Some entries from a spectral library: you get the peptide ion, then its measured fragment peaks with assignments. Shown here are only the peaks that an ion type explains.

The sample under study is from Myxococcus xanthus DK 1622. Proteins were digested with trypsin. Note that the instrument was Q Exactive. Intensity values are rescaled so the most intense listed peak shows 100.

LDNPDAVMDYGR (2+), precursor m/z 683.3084
136.075 (11) <imm Y>
159.077 (13) <int DA-CO>
175.119 (32) <y1>
185.091 (10) <int PD-CO>
187.071 (9) <int DA>
201.123 (38) <a2>
212.103 (10) <int NP>
213.087 (18) <int PD>
229.118 (69) <b2>
230.077 (12) <int DN>
232.141 (12) <y2>
284.124 (24) <int PDA>
343.161 (25) <b3>
383.193 (9) <int PDAV>
395.203 (72) <y3>
510.230 (27) <y4>
512.232 (23) <y9 2+>
538.215 (10) <b5-NH3>
641.271 (74) <y5>
740.340 (48) <y6>
811.376 (58) <y7>
839.362 (17) <b8-NH3>
926.400 (35) <y8>
1023.455 (100) <y9>
1137.493 (13) <y10>
1252.526 (11) <y11>
Reliability: firm, 99%